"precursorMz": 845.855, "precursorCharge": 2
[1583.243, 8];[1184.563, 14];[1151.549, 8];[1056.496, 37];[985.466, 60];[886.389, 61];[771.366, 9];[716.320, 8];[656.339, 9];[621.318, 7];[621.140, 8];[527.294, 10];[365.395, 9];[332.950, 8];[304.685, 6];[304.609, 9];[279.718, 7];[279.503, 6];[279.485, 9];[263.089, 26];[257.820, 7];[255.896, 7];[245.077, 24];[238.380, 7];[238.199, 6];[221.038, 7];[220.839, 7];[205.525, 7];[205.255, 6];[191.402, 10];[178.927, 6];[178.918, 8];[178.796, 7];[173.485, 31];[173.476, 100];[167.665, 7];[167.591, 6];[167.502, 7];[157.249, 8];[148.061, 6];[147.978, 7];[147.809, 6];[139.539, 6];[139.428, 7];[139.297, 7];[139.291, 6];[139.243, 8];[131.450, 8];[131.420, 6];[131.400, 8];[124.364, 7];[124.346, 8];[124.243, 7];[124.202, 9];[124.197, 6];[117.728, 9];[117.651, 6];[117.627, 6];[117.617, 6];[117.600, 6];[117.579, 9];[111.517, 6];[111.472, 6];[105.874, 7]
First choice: RADAIEDDVAQDEDE [99%]
Modifications: none | Calculated monoisotopic mass: 1689.6966 Da | Explained intensity: 33% | Stretches of unproven order: R1-I5, D12-E13
Fragment ions:
y(1)	148.061
y(2)	263.089
b(5)	527.294
b(6)	656.339
b(7)	771.366
b(8)	886.389
b(9)	985.466
b(10)	1056.496
b(11)	1184.563
y(2)-H2O	245.077

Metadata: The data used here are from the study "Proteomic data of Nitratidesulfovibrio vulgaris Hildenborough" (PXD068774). This one is from Nitratidesulfovibrio vulgaris str. Hildenborough. Sample details: strain: Hildenborough DSM 644; material: whole cell pellet; treatment: no sulfamethoxazole; dose: 0 µM; medium: hydrogen, acetate, sulfate; time: day 31, late stationary phase; extract: tryptic digest of crude extract. Digestion: trypsin. Spectra were recorded on Orbitrap Fusion using HCD fragmentation.